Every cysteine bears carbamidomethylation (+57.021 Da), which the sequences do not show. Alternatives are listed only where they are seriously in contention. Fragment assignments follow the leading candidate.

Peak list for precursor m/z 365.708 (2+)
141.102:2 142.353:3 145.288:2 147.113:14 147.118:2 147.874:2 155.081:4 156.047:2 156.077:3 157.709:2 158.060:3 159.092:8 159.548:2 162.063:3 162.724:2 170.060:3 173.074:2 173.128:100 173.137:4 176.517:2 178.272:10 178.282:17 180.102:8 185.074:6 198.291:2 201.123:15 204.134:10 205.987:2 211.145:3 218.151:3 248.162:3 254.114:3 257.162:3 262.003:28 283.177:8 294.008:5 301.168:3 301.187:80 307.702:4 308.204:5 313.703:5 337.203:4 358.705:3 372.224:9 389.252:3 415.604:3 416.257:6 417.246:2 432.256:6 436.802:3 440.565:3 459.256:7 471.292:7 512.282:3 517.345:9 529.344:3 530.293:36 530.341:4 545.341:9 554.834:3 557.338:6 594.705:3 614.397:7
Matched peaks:
- 147.113: y1
- 155.081: internal-PG
- 173.128: a2
- 201.123: b2
- 204.134: y2
- 283.177: y3-H2O
- 301.187: y3
- 372.224: y4
- 459.256: y5
- 512.282: y6-H2O
- 530.293: y6
Ranked matches: {"SIASAPGK": "secure"}
PTMs: none | Intensity explained: 54% | Bonds covered: 6 of 7 | From protein: UDP-N-acetylglucosamine transferase subunit ALG13 (ALG13, Q9NP73)

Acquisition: The study covers Homo sapiens and Mus musculus. Experimental condition: genotype: JMJD5 catalytically dead mutant. Proteolysis was carried out with trypsin. Spectra were recorded on Orbitrap Fusion Lumos using HCD fragmentation.